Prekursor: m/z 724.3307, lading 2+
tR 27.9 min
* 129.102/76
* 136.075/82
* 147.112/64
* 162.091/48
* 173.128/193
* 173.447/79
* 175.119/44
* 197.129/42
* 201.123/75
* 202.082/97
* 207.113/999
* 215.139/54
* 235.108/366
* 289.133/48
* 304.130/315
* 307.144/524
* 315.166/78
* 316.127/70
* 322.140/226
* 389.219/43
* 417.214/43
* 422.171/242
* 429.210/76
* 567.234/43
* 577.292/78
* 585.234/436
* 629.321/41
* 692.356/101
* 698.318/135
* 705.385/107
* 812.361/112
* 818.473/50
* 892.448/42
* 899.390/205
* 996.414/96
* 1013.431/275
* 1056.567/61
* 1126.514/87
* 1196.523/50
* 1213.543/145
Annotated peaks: 147.112: y1+; 307.144: y2+; 422.171: y3+; 585.234: y4+; 698.318: y5+; 812.361: y6+; 899.390: y7+; 1013.431: y8+; 1126.514: y9+; 1213.543: y10+; 235.108: b2+; 322.140: b3+; 129.102: y1-H2O+; 289.133: y2-H2O+; 996.414: y8-NH3+; 1196.523: y10-NH3+; 304.130: b3-H2O+; 417.214: b4-H2O+; 207.113: a2+; 173.128: internal SL-CO; 201.123: internal SL; 202.082: internal NS; 315.166: internal SLN; 316.127: internal NSN; 429.210: internal LNSN; 136.075: Imm-Y
Peptide call: SFSLNSNIYDC[+57.0215]K
Est. probability: 99%
Formula: C62H94N16O22S | Precursor error: +1.3 ppm | Bond coverage: 10 of 11 | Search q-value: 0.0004 | Taxon: Fusobacterium nucleatum | Precursor neutral mass: 1446.647 Da | Order not shown by the fragments: S1-F2

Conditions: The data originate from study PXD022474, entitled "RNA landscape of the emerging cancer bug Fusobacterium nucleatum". The sample was prepared from Fusobacterium nucleatum subsp. nucleatum ATCC 23726. The sample: strain: ATCC 23726. Protease used: trypsin. Instrument: Orbitrap Fusion (fragmentation by HCD).